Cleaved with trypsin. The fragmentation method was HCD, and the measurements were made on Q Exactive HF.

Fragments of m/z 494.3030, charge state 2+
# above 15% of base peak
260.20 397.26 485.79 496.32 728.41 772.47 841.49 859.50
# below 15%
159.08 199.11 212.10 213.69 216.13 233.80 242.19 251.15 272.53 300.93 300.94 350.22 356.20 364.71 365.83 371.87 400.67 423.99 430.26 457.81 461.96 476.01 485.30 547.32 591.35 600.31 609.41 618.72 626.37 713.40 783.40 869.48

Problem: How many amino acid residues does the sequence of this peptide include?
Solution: 8 residues.

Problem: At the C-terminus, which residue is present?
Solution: Lysine, K.

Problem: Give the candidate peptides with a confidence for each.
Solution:
  KSYLVHLK (prob. 0.99)

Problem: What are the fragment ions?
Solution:
| m/z | ion |
|---|---|
| 859.50 | y(7)+ |
| 772.47 | y(6)+ |
| 397.26 | y(3)+ |
| 260.20 | y(2)+ |
| 841.49 | b(7)+ |
| 728.41 | b(6)+ |
| 496.32 | y(4)+ |
| 485.79 | p-NH3++ |
| 485.30 | p-H2O++ |
| 251.15 | int(HL) |
| 364.71 | b(6)++ |
| 609.41 | y(5)+ |
| 216.13 | b(2)+ |
| 591.35 | b(5)+ |
| 242.19 | y(2)-H2O+ |
| 199.11 | b(2)-NH3+ |
| 350.22 | int(LVH) |
| 430.26 | y(7)++ |
| 356.20 | b(6)-NH3++ |

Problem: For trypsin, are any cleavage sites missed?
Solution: 1, namely after K1.